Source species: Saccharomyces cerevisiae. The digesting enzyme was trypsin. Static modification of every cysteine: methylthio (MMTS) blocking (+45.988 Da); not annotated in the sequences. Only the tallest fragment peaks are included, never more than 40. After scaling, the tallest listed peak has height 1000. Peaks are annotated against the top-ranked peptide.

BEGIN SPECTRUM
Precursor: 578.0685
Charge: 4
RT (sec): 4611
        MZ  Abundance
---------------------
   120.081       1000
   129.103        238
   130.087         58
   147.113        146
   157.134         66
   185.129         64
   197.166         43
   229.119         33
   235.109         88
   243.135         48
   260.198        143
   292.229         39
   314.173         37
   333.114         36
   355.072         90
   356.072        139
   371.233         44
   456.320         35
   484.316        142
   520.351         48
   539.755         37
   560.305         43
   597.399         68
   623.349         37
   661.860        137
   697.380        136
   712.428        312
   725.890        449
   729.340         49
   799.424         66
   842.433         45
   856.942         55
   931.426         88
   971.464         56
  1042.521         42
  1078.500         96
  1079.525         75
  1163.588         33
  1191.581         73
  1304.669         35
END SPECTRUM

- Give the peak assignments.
  120.081 -> Imm-F | 129.103 -> y1-H2O | 130.087 -> y1-NH3 | 147.113 -> y1 | 229.119 -> int(LD) | 243.135 -> int(IE) | 260.198 -> y2 | 371.233 -> b3 | 456.320 -> a4 | 484.316 -> b4 | 520.351 -> y4 | 597.399 -> b5 | 661.860 -> y11^2 | 697.380 -> y12^2 | 712.428 -> b6 | 725.890 -> y13^2 | 799.424 -> y14^2 | 856.942 -> y15^2

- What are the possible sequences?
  {"KIELLDFGASRPFAEDFILK": 0.99}

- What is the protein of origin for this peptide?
  Atypical kinase COQ8, mitochondrial (COQ8, P27697), residues 360 to 379.

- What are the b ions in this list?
  b3, b4, b5 and b6.